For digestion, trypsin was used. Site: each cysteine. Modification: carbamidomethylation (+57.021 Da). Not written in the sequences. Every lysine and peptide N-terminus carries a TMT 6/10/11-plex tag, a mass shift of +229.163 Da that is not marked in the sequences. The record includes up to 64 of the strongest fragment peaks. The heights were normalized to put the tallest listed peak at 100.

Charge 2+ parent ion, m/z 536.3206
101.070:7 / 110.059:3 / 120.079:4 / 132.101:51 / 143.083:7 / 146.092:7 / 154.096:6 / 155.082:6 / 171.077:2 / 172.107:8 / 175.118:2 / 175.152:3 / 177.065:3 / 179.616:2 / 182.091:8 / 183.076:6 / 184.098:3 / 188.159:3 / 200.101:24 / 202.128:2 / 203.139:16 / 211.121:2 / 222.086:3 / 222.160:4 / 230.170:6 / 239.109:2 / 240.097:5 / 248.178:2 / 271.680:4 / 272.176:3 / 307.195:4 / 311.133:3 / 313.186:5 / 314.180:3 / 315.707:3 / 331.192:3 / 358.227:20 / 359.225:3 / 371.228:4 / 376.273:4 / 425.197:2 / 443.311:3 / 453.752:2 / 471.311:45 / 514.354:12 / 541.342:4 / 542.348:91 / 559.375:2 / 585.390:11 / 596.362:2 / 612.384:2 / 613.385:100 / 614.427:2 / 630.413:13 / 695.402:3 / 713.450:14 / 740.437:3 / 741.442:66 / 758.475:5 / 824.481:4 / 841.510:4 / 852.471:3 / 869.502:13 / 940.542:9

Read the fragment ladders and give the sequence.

The 2+ precursor at m/z 536.3206 corresponds to a neutral mass of 1070.627 Da.

b ladder as read from the N-terminus, with a proton (1.007) as the base:
b1 358.227: +357.220 = Q with the terminal +229.16
b2 471.311: +113.084 = L/I
b3 542.348: +71.037 = A
b4 613.385: +71.037 = A
b5 741.442: +128.057 = Q
b6 869.502: +128.060 = Q
b7 940.542: +71.040 = A
How far from the last b ion to MH+ minus water? 113.08 = L/I

Record: peptide QLAAQQAL, matched; mass 1070.629 Da, calculated. The masses do not tell L from I, so that choice is not read from the ladders.

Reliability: 0.99
Fragment matches:
101.070  immonium Q
132.101  y1
143.083  internal AA
172.107  internal AQ-CO
200.101  internal AQ
203.139  y2
230.170  intact tag
313.186  y3-H2O
358.227  b1
443.311  a2
471.311  b2
514.354  a3
542.348  b3
585.390  a4
596.362  b4-NH3
613.385  b4
713.450  a5
741.442  b5
841.510  a6
852.471  b6-NH3
869.502  b6
940.542  b7